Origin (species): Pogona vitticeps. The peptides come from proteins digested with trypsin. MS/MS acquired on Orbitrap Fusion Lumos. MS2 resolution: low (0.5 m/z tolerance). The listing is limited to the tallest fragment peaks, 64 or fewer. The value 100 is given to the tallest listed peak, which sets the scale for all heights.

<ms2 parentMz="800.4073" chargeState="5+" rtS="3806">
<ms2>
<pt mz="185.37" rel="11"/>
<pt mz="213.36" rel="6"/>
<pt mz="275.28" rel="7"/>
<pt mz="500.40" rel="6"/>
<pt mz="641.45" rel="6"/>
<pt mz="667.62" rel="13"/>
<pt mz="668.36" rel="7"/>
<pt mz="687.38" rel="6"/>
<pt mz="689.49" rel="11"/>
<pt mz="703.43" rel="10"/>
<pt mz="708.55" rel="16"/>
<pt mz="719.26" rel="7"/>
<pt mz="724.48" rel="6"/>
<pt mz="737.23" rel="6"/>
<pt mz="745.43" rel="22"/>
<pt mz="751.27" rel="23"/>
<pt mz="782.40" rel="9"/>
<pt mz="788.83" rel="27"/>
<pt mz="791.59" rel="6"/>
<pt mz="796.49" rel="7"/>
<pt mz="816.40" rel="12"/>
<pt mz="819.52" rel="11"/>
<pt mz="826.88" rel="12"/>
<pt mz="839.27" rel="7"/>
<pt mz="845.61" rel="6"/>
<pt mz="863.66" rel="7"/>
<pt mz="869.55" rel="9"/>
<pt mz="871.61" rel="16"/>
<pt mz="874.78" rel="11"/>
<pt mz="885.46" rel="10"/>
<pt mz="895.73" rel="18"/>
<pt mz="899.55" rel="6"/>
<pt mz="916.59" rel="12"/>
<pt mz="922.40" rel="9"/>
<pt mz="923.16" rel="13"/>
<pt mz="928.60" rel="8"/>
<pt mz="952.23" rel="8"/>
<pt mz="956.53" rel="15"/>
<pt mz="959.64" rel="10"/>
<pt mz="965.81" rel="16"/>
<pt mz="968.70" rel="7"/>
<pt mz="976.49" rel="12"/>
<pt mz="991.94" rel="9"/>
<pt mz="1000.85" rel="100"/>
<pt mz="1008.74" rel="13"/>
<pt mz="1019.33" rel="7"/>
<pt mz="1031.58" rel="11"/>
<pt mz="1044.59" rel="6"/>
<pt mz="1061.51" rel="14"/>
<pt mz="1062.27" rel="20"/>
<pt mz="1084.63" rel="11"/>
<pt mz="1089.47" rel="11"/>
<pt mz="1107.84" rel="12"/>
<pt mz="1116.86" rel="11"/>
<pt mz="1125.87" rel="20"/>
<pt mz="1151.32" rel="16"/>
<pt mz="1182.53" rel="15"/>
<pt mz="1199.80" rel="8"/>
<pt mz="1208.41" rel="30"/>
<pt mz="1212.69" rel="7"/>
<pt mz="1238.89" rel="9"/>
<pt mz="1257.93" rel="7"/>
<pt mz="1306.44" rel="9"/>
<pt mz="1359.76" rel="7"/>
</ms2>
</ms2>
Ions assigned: {"500.40": "y4", "819.52": "y7 +GVY", "956.53": "y8 +H", "1084.63": "y9 +K", "1212.69": "y10 +K", "1359.76": "y11 +F", "737.23": "y12²⁺ +I", "895.73": "y15²⁺ +TSE", "952.23": "y16²⁺ +I", "1000.85": "y17²⁺ +P", "667.62": "y17³⁺", "1107.84": "y19²⁺ +TI", "1151.32": "y20²⁺ +S", "1208.41": "y21²⁺ +N", "1257.93": "y22²⁺ +V", "1306.44": "y23²⁺ +P", "275.28": "b2 +NC[Carbamidomethyl]", "703.43": "b6", "816.40": "b7 +I", "976.49": "b8 +C[Carbamidomethyl]", "1089.47": "b9 +I", "745.43": "y6-NH3"}
Putative peptide: NC[Carbamidomethyl]PEAMIC[Carbamidomethyl]IIANPVNSTIPITSEIFKKHGVYNPNR
Confidence: very high
Chemical formula: C175H281N49O52S3 | Theoretical neutral mass: 3997.0012 Da | Precursor error: -0.3 ppm | Cleavages seen: 20 of 34 | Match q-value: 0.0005 | Taxon: Pogona vitticeps | Measured neutral mass: 3997.000 Da